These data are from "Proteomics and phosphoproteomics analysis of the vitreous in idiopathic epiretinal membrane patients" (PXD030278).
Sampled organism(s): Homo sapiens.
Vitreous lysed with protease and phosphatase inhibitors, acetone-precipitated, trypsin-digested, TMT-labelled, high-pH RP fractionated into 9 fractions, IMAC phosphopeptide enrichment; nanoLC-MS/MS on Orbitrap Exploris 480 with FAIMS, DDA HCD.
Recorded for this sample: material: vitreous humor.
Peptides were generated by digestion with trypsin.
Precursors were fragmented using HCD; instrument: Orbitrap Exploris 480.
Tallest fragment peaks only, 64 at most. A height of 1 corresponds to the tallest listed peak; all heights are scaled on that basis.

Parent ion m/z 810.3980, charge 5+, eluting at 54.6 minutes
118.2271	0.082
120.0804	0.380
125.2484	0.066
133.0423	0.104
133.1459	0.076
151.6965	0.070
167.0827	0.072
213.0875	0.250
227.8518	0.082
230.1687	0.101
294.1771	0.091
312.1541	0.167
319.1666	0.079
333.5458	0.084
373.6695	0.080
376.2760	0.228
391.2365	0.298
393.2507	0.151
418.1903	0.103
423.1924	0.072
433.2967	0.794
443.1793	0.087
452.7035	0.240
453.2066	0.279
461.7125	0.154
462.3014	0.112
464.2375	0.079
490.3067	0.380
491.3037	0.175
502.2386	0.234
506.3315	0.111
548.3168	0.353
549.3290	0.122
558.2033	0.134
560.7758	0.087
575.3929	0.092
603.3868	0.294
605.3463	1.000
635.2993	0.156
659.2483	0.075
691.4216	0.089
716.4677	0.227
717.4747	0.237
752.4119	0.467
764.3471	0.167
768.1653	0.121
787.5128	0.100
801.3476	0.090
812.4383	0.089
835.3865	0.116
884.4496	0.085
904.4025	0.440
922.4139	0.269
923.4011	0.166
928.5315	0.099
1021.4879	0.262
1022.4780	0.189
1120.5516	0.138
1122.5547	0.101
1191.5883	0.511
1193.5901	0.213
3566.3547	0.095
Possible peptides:
1. (+229.16)-C(+57.02)SGTEASVVAPPPVVLLPDVETPSEEDC(+57.02)MFGN(+0.98)GK(+229.16) | 0.90
Modified residues: a TMT 6/10/11-plex tag on the N-terminus, carbamidomethylation on C1, carbamidomethylation on C28, deamidation on N32 and a TMT 6/10/11-plex tag on K34
Mass error: -0.8 ppm
From protein: Plasminogen (PLG, P00747)
Protein positions: 454-487
Taxon: Homo sapiens
Neutral mass: 4046.954 Da
Stretches of unproven order: C1-T4, P11-M29
Annotation: imm. F 120.0804, imm. C(cam) 133.0423, int. PD 213.0875, cleaved tag 230.1687, int. PDV 312.1541, y1+ 376.2760, int. PPPV 391.2365, int. PPVV 393.2507, y2+ 433.2967, int. PSEE 443.1793, int. PPVVL 506.3315, y3+ 548.3168, int. PSEED 558.2033, int. PPPVVL 603.3868, y4+ 605.3463, b4+ 635.2993, y5+ 752.4119, b5+ 764.3471, b6+ 835.3865, b7-H2O+ 904.4025, b7+ 922.4139, b8+ 1021.4879, b9+ 1120.5516, b10+ 1191.5883